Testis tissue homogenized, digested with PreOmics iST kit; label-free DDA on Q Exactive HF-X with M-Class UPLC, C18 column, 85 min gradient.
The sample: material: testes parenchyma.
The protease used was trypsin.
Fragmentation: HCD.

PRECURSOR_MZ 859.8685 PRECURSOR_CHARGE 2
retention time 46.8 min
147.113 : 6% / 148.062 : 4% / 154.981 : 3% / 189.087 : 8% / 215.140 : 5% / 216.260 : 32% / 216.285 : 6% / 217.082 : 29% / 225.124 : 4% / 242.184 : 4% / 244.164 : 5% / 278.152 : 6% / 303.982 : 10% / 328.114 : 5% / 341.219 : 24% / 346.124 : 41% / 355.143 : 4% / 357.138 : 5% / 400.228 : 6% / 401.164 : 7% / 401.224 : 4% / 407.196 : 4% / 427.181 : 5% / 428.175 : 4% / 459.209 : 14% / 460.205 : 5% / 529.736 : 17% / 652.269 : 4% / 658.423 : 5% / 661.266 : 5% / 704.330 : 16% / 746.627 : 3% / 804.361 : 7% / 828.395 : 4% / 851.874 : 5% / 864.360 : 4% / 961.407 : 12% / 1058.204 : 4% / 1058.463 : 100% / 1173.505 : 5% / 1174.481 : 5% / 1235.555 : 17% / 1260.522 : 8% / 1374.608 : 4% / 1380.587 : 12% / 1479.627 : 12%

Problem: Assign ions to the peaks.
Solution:
y1	147.113
y2	278.152
y3	407.196
y6	704.330
y7	864.360
y8	961.407
y9	1058.463
y9^2	529.736
y10	1173.505
y11	1260.522
b2	217.082
b3	346.124
b4	459.209
b6	661.266
b3-18	328.114
a2	189.087
int PPC[Carbamidomethyl]	355.143
int PAEE	427.181

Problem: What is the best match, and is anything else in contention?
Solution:
1. SEELSDPPC[Carbamidomethyl]PAEEMK [high, 99%]